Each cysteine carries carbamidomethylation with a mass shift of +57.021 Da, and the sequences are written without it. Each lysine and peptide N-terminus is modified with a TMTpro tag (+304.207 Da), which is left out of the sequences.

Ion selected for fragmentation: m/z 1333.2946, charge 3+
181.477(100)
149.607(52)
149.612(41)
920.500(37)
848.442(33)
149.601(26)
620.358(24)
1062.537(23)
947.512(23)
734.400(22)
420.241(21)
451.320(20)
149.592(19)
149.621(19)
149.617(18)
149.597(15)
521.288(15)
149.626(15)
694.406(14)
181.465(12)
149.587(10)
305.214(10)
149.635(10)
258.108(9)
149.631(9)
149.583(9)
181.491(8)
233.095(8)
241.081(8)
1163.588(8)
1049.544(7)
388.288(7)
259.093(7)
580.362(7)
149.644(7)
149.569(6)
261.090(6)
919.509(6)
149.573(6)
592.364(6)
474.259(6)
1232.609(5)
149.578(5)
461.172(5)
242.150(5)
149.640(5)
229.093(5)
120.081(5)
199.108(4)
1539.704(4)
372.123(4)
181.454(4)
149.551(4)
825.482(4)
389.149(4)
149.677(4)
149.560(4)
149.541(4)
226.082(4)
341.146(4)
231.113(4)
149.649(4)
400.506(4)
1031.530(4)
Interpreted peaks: {"120.081": "imm F", "305.214": "cleaved tag", "341.146": "int PEN", "389.149": "int QEM", "420.241": "b1", "451.320": "y1", "461.172": "int MEEA", "521.288": "b2", "580.362": "y2", "592.364": "a3", "620.358": "b3", "694.406": "y3", "734.400": "b4", "848.442": "b5", "920.500": "y5", "947.512": "b6", "1031.530": "y6-H2O", "1049.544": "y6", "1062.537": "b7", "1163.588": "b8", "1232.609": "b9-H2O", "1539.704": "b12"}
Call: DTVNNVDTSSSDFTMLQEMEEASLEPENEK (90%)
Modifications: only the fixed ones
Error: +0.8 ppm
Matched intensity: 37%
Cleavages seen: 14 of 29
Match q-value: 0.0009
Observed mass: 3996.862 Da

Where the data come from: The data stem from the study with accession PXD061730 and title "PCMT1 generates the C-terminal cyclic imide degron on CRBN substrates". Species listed for the study: Homo sapiens and Mus musculus. Digest: trypsin. Mass spectrometer Orbitrap Eclipse, fragmentation HCD.